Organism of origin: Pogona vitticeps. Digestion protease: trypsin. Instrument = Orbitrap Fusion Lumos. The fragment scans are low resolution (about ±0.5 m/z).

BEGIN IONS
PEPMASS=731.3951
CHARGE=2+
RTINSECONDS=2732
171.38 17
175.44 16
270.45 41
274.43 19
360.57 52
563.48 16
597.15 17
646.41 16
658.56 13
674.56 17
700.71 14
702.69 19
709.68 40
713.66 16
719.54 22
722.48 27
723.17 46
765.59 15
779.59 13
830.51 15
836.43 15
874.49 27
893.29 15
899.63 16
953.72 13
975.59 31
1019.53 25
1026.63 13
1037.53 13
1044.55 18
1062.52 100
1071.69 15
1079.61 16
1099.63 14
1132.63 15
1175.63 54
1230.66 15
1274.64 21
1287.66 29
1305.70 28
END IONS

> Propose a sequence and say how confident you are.
GIVISTGDRTVMGR [firm]

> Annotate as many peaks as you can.
270.45 [b3], 975.59 [y9-NH3], 1287.66 [b13], 722.48 [precursor-H2O(2+)], 874.49 [y8-NH3], 719.54 [y6], 597.15 [y11(2+)], 171.38 [b2], 175.44 [y1], 563.48 [y5], 646.41 [y12(2+)], 899.63 [b9], 1079.61 [y10], 1230.66 [b12], 1099.63 [b11]

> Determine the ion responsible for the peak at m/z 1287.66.
The identity of the m/z 1287.66 peak is b13: the first 13 residues (GIVISTGDRTVMG), charge 1+.

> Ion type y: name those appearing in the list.
y1, y5, y6, y10, y11 and y12.

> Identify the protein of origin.
Sodium/potassium-transporting ATPase subunit alpha (LOC110081459, A0ABM5F4D5), residues 261 to 274.